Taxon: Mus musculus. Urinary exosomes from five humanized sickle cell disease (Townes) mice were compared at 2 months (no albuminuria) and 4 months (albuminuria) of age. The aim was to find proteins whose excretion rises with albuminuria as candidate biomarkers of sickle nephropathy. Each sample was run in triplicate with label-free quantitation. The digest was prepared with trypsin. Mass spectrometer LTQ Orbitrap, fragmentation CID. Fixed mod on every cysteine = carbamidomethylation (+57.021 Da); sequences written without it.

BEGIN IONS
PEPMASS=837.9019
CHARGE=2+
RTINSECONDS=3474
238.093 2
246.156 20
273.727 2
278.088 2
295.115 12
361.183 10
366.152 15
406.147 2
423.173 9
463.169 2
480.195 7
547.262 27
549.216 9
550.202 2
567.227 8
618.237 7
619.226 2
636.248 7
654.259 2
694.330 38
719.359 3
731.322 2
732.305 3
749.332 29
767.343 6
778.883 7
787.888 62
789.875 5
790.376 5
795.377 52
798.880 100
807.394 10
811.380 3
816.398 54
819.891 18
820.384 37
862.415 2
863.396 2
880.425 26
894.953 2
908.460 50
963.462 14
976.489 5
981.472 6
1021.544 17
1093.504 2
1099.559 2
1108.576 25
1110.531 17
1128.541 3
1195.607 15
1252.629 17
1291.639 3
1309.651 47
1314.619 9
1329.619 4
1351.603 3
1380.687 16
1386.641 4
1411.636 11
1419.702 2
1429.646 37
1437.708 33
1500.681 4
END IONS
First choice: (+43.01)-GHGAGGSSILTFWDAR
Estimated confidence: good, 85%
Modified residues: carbamylation on the N-terminus
Molecular formula: C73H107N23O23
Identified fragments: 238.093 -> b2+, 246.156 -> y2+, 295.115 -> b3+, 361.183 -> y3+, 366.152 -> b4+, 423.173 -> b5+, 480.195 -> b6+, 547.262 -> y4+, 549.216 -> b7-H2O+, 567.227 -> b7+, 636.248 -> b8-H2O+, 654.259 -> b8+, 694.330 -> y5+, 719.359 -> y14++, 749.332 -> b9-H2O+, 767.343 -> b9+, 778.883 -> y15-H2O++, 787.888 -> y15++, 795.377 -> y6+, 862.415 -> b10-H2O+, 880.425 -> b10+, 908.460 -> y7+, 963.462 -> b11-H2O+, 981.472 -> b11+, 1021.544 -> y8+, 1108.576 -> y9+, 1110.531 -> b12-H2O+, 1128.541 -> b12+, 1195.607 -> y10+, 1252.629 -> y11+, 1291.639 -> y12-H2O+, 1309.651 -> y12+, 1314.619 -> b13+, 1380.687 -> y13+, 1411.636 -> b14-H2O+, 1419.702 -> y14-H2O+, 1429.646 -> b14+, 1437.708 -> y14+, 1500.681 -> b15+